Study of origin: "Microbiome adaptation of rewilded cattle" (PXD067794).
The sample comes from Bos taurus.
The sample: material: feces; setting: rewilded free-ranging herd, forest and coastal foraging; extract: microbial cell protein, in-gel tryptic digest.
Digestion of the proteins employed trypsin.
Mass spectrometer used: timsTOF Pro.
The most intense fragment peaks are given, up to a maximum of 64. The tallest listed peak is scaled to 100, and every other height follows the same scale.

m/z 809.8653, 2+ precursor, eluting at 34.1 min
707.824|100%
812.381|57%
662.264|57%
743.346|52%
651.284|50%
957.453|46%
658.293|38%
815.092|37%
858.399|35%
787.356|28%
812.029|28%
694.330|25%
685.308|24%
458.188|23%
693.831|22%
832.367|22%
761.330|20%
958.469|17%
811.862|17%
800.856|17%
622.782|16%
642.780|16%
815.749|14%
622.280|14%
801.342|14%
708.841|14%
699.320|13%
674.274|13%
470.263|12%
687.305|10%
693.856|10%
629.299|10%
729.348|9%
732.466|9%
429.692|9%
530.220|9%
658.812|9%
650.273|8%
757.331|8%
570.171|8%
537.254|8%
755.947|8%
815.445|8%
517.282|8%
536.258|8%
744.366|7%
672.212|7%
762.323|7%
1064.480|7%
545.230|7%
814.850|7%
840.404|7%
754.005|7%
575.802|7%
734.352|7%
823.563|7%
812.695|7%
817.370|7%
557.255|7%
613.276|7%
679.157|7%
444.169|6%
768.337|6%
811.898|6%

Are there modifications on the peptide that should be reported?
Modifications to report: none.

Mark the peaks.
662.264 y6 | 761.330 y7 | 832.367 y8 | 545.230 b5 | 674.274 b6 | 787.356 b7 | 858.399 b8 | 957.453 b9 | 536.258 b10(2+) | 651.284 b12(2+) | 707.824 b13(2+) | 743.346 b14(2+) | 699.320 b13-NH3(2+) | 800.856 p-H2O(2+) | 801.342 p-NH3(2+) | 444.169 int. VNDD | 458.188 int. NDDL

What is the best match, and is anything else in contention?
GDRSEELAVNDDLAD
P(correct): 99%

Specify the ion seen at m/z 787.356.
The m/z 787.356 peak is b7, meaning the first 7 residues (GDRSEEL), charge 1+.